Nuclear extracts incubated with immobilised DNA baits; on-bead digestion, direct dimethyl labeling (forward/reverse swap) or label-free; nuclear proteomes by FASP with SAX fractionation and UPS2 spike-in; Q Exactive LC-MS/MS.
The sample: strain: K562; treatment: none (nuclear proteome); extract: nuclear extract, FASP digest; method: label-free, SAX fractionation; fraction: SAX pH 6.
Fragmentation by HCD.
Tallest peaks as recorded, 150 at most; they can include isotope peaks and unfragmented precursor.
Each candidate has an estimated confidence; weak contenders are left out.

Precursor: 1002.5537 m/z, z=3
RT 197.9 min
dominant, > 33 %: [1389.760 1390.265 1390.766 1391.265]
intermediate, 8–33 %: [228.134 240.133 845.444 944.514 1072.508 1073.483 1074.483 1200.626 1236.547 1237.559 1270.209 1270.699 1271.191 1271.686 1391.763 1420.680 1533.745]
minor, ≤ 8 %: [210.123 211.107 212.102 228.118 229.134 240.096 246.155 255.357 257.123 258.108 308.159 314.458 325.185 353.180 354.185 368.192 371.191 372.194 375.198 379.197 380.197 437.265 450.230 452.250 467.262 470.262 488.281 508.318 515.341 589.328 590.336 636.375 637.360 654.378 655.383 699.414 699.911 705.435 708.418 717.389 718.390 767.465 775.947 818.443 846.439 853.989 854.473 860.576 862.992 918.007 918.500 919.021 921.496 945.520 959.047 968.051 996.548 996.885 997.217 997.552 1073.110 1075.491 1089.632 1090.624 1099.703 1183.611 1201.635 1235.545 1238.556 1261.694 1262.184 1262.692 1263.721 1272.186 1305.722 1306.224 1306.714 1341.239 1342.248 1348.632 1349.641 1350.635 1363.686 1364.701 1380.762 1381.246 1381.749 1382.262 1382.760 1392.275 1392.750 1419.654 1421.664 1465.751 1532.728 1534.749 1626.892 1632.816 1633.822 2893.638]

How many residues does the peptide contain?
The peptide is 27 residues long.

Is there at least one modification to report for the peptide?
No modifications to list.

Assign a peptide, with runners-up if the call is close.
1. QVPAAPVIRPIIATNTYQQVQQTLEAR: 0.99

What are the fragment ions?
y2 +AR: 246.16
y3 +E: 375.20
y4 +L: 488.28
y5 +T: 589.33
y6 +Q: 717.39
y7 +Q: 845.44
y8 +V: 944.51
y10 +QQ: 1200.63
y11 +Y: 1363.69
y22²⁺: 1270.21
y23²⁺ +A: 1305.72
y24²⁺ +A: 1341.24
y25²⁺ +P: 1389.76
b2 +QV: 228.13
b3 +P: 325.19
b5 +AA: 467.26
b25²⁺: 1380.76
y10-NH3: 1183.61
y22-NH3²⁺: 1261.69
y25-NH3²⁺: 1381.25
b2-H2O: 210.12
b2-NH3: 211.11
b3-NH3: 308.16
b4-NH3: 379.20
b5-NH3: 450.23
b14-H2O²⁺: 705.44
precursor-H2O³⁺: 996.55
precursor-NH3³⁺: 996.89
int PAA: 240.13
int QQ: 257.12
b4-NH3+i: 380.20
y5+i: 590.34
y6+i: 718.39
y7+i: 846.44
y8+i: 945.52
precursor-NH3³⁺+i: 997.22
precursor-NH3³⁺+2i: 997.55
y10+i: 1201.64
y22²⁺+i: 1270.70
y22²⁺+2i: 1271.19
y22²⁺+3i: 1271.69
y23²⁺+i: 1306.22
y11+i: 1364.70
y25-NH3²⁺+i: 1381.75
y25-NH3²⁺+2i: 1382.26
y25-NH3²⁺+3i: 1382.76
y25²⁺+i: 1390.27
y25²⁺+2i: 1390.77
y25²⁺+3i: 1391.27
Probably mixed in: EQLVLALYPQTTC[Carbamidomethyl]FYR (2+, m/z 1001.51): b2 258.11, b3 371.19, b4 470.26, b6 654.38, b7 767.47, y9 1235.55, y10 1348.63